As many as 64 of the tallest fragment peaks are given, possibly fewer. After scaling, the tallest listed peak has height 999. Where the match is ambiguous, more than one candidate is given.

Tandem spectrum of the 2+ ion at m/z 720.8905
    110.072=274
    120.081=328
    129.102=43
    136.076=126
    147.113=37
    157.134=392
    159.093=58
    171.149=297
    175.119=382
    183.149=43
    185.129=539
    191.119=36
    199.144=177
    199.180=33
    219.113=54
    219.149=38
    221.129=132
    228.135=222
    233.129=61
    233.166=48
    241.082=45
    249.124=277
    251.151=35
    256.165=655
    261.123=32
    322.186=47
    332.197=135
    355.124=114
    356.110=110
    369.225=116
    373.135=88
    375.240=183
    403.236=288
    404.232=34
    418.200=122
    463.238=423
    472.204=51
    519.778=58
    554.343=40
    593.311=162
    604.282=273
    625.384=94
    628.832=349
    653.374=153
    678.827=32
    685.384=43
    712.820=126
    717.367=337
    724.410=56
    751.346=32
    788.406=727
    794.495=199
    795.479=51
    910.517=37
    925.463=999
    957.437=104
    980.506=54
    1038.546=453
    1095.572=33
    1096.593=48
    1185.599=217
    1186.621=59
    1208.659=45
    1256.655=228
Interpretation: AIAFLHALWQDR
Reliability: 99%
Molecular formula: C68H101N19O16
Matched intensity: 71%
Source protein: Nucleoporin NUP188 (NUP188, Q5SRE5)
Residues: 984-995
Organism: Homo sapiens
Order taken from the database: A1-I2, Q10-D11
Interpreted peaks: y1 at 175.119 | y3 at 418.200 | y4 at 604.282 | y5 at 717.367 | y6 at 788.406 | y7 at 925.463 | y7 2+ at 463.238 | y8 at 1038.546 | y8 2+ at 519.778 | y9 2+ at 593.311 | y10 at 1256.655 | y10 2+ at 628.832 | b2 at 185.129 | b3 at 256.165 | b4 at 403.236 | b6 at 653.374 | b7 at 724.410 | a2 at 157.134 | a4 at 375.240 | a6 at 625.384 | int. AF-CO at 191.119 | int. AF at 219.113 | int. LH at 251.151 | int. LHA at 322.186 | int. IAF at 332.197 | immonium H at 110.072 | immonium F at 120.081 | immonium W at 159.093

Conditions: Species sampled: Homo sapiens. Experimental condition: run type: fraction series; strain: MHCC97H; material: cells; health: hepatocellular carcinoma; method: Q Exactive, data-dependent LC-MS/MS; fraction: fraction 22. Fragmented using HCD.